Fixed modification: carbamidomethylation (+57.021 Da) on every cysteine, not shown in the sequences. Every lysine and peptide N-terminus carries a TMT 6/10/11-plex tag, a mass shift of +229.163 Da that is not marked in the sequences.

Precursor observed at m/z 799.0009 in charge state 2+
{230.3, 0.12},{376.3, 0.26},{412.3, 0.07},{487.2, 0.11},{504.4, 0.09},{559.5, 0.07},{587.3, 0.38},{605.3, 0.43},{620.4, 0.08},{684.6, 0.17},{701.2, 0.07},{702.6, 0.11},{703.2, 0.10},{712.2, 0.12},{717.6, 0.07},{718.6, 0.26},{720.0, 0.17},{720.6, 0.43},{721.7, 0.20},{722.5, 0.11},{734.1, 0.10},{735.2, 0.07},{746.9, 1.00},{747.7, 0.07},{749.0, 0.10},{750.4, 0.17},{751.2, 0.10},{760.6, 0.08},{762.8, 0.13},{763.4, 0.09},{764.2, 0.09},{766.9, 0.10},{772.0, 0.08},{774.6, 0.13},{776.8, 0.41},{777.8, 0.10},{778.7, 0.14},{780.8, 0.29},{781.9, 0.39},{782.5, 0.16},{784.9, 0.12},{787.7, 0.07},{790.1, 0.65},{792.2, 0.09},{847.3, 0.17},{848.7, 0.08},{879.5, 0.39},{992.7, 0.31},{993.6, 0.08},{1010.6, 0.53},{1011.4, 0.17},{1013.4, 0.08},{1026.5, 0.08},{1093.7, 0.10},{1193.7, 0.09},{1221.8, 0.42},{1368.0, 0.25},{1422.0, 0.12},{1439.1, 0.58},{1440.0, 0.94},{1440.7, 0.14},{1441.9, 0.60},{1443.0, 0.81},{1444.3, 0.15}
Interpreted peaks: 376.3 is y1, 504.4 is y2, 605.3 is y3, 718.6 is y4, 847.3 is y5, 1010.6 is y6, 587.3 is b1, 750.4 is b2, 879.5 is b3, 992.7 is b4, 1093.7 is b5, 1221.8 is b6, 487.2 is y2-NH3, 701.2 is y4-NH3, 559.5 is a1, 1193.7 is a6, 790.1 is precursor-H2O++, 993.6 is b4 isotope, 1011.4 is y6 isotope
Sequence: KYEITQK
Est. probability: 99%
Formula: C65[13C]12H128N13[15N]3O19
Bond coverage: 6 of 6
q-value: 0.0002
Taxon: Paratrimastix pyriformis

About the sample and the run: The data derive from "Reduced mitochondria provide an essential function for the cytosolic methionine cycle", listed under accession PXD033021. Organism of origin: Paratrimastix pyriformis. Recorded for this sample: material: cells; tmt channels: differential centrifugation subcellular fractions (LOPIT). The proteins were cleaved with trypsin. The measurements used Orbitrap Fusion as the mass spectrometer and CID for fragmentation. Fragment tolerance: 0.5 m/z.